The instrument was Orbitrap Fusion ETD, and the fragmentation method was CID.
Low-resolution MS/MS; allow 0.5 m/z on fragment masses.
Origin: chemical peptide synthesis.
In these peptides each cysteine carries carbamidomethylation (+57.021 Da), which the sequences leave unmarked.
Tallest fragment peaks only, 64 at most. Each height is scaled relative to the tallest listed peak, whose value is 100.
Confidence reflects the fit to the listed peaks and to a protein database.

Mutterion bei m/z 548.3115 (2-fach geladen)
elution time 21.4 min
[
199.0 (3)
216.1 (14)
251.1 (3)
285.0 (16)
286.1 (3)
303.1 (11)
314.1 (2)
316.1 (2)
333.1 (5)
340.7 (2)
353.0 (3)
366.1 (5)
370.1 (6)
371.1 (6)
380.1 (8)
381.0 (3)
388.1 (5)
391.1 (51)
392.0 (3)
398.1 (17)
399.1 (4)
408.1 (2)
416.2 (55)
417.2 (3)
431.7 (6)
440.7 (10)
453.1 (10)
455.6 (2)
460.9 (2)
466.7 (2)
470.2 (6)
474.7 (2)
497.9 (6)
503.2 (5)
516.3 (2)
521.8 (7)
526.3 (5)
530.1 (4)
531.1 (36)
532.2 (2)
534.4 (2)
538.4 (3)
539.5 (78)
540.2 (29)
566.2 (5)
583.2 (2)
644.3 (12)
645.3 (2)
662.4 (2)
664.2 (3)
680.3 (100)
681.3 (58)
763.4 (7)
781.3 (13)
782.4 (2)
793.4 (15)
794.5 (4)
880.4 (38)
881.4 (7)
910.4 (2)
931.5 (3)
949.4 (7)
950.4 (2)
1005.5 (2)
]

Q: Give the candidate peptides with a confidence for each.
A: TNSLPLHSVK 0.99

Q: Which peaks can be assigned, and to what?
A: b2-NH3+ (199.0), b2+ (216.1), b3-H2O+ (285.0), b3+ (303.1), y3+ (333.1), a4+ (388.1), b4-H2O+ (398.1), b4+ (416.2), b4+ isotope (417.2), y8++ (440.7), y4-NH3+ (453.1), y4+ (470.2), y9++ (497.9), parent-H2O++ (539.5), parent-NH3++ (540.2), y6-H2O+ (662.4), y6+ (680.3), y6+ isotope (681.3), b7+ (763.4), y7+ (793.4), y7+ isotope (794.5), y8+ (880.4), y8+ isotope (881.4), b9-H2O+ (931.5), b9+ (949.4), b9+ isotope (950.4)

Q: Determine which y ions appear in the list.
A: y3, y4, y6, y7, y8 and y9.

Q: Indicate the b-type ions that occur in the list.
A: b2, b3, b4, b7 and b9.